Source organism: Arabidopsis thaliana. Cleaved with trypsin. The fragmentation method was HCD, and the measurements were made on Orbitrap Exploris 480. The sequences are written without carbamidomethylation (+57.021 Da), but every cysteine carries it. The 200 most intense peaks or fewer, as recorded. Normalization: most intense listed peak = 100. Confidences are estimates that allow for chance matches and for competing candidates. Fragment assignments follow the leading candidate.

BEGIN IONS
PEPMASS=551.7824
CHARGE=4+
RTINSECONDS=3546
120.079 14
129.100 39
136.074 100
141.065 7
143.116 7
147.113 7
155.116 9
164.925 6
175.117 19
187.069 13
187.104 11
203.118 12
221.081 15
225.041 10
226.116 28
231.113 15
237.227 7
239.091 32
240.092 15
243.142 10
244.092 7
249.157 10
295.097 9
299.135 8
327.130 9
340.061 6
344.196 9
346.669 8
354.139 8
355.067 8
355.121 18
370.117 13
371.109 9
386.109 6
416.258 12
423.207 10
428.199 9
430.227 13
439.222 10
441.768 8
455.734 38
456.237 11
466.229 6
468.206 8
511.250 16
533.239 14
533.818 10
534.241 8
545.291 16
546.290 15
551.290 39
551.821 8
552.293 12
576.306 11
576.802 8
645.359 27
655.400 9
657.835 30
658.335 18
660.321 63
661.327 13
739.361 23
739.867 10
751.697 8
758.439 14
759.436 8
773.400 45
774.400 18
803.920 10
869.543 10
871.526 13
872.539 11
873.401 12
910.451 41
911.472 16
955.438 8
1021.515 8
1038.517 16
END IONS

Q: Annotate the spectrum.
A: 175.117 [y1+ +R], 416.258 [y3+ +LQ], 545.291 [y4+ +E], 660.321 [y5+ +D], 773.400 [y6+ +L], 910.451 [y7+ +H], 455.734 [y7++], 1038.517 [y8+ +Q], 576.306 [y9++ +L], 657.835 [y10++ +Y], 739.361 [y11++ +Y], 511.250 [y8-NH3++], 354.139 [b4-H2O+], 355.121 [b4-NH3+], 468.206 [b5-NH3+], 873.401 [b8-NH3+], 187.069 [int(GE)], 243.142 [int(NK)], 244.092 [int(GEG)], 299.135 [int(YY-CO)], 327.130 [int(YY)], 136.074 [imm. Y], 456.237 [y7++ 13C], 658.335 [y10++ 13C], 661.327 [y5+ 13C], 739.867 [y11++ 13C], 774.400 [y6+ 13C]

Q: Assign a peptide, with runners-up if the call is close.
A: QGEGLNKYYLQHLDELQR
Est. probability: 99%
Next best: n/a

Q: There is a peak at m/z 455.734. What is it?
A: You are looking at y7++ at m/z 455.734, which corresponds to the last 7 residues (HLDELQR), charge 2+.

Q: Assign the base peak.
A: What appears at m/z 136.074 is imm. Y, namely the immonium ion of tyrosine.